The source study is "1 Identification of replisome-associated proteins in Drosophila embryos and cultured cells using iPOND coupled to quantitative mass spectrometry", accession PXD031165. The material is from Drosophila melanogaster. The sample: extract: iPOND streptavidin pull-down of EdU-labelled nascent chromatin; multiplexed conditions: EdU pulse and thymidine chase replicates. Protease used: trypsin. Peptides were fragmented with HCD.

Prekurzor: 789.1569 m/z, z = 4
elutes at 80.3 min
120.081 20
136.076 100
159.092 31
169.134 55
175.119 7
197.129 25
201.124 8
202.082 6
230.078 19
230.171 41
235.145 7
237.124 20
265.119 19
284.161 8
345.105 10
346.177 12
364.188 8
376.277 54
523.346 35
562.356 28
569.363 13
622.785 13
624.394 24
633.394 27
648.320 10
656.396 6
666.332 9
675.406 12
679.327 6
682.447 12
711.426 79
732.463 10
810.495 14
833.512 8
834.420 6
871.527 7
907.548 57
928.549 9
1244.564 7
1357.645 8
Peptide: NDDEDSPNK[TMT6plex]LYTYVTYVPVSTFK[TMT6plex], very likely
Modified residues: a TMT 6/10/11-plex tag on K9 and a TMT 6/10/11-plex tag on K23
Monoisotopic mass: 3152.5960 Da
Intensity explained: 80%
Backbone bonds with an ion: 10 of 22
Organism: Drosophila melanogaster
Stretches of unproven order: N1-D2, E4-K9, Y11-V17
Assigned peaks:
mz,ion
376.28,y1
523.35,y2
624.39,y3
711.43,y4
810.50,y5
907.55,y6
230.08,b2
345.11,b3
1244.56,b9
622.79,b9²⁺
1357.65,b10
679.33,b10²⁺
202.08,a2
169.13,internal VP-CO
197.13,internal VP
201.12,internal VT
237.12,internal YT-CO
265.12,internal YT
284.16,internal PVS
346.18,internal TYV-H2O
364.19,internal TYV
569.36,internal PNK[TMT6plex]
656.40,internal SPNK[TMT6plex]
682.45,internal PNK[TMT6plex]L
120.08,imm F
136.08,imm Y
230.17,whole tag